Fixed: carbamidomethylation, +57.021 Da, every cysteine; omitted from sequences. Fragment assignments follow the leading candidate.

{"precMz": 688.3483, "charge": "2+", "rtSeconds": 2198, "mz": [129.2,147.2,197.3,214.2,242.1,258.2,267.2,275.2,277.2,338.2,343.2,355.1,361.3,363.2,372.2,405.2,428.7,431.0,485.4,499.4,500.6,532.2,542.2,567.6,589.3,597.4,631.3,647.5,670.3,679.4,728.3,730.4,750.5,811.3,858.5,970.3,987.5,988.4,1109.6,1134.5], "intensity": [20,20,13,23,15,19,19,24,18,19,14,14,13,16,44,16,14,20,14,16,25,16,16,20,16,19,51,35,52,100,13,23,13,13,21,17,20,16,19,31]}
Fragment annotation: 147.2 = y1 +K, 275.2 = y2 +Q, 631.3 = y5 +DQI, 730.4 = y6 +V, 858.5 = y7 +Q, 987.5 = y8 +E, 1134.5 = y9 +M(+15.99), 242.1 = b2 +QL, 129.2 = y1-H2O, 258.2 = y2-NH3, 485.4 = y8-H2O^2+, 372.2 = b3-NH3, 728.3 = b6-NH3, 970.3 = b8-H2O, 214.2 = a2, 361.3 = a3, 679.4 = precursor-H2O^2+
Match: QLM(+15.99)EQVDQIQK, 99%
Share of listed intensity explained: 52%
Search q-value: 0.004
Species: Danio rerio

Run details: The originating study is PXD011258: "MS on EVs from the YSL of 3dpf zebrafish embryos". In terms of species, the sample is from Danio rerio. Experimental condition: material: extracellular vesicles. Digestion: trypsin. Precursors were fragmented using HCD; instrument: LTQ Orbitrap. The fragment scans are low resolution (about ±0.5 m/z).